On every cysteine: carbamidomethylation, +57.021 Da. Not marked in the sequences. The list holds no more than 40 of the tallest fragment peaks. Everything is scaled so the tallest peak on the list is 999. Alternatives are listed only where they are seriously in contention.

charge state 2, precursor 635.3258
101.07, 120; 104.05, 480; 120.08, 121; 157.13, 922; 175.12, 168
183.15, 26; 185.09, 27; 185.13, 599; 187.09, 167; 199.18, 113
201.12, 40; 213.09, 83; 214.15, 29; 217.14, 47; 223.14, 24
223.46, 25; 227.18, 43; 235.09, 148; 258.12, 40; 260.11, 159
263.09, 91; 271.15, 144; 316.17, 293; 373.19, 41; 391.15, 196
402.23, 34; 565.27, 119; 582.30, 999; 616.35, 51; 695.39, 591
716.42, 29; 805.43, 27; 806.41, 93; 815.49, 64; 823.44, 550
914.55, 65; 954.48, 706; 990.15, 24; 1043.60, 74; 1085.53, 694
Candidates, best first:
* AIMMQLPYFR - confident, 99%
PTMs: none | Elemental formula: C59H92N14O13S2 | Calculated mass: 1268.6410 Da | Bonds covered: 6 of 9 | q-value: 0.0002 | Observed mass: 1268.637 Da
Fragment ions: immonium Q at 101.07, immonium M at 104.05, immonium F at 120.08, a2+ at 157.13, y1+ at 175.12, b2+ at 185.13, int MM-CO at 235.09, int MQ at 260.11, int MM at 263.09, b3+ at 316.17, int MQL at 373.19, int MMQ at 391.15, y4-NH3+ at 565.27, y4+ at 582.30, y5+ at 695.39, y6-NH3+ at 806.41, y6+ at 823.44, y7+ at 954.48, y8+ at 1085.53

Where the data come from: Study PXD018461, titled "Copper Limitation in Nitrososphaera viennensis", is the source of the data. This one is from Nitrososphaera viennensis EN76. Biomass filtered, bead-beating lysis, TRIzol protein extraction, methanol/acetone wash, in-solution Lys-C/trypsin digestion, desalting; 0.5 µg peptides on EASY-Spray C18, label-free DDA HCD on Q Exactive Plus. Conditions of this sample: strain: EN76; material: cells; treatment: copper limitation (TETA chelator); time: 13 days; extract: TRIzol protein extract. The enzyme used for digestion was trypsin. Instrument of acquisition: Q Exactive Plus. The software merged each recognised isotope cluster into one peak at charge 1.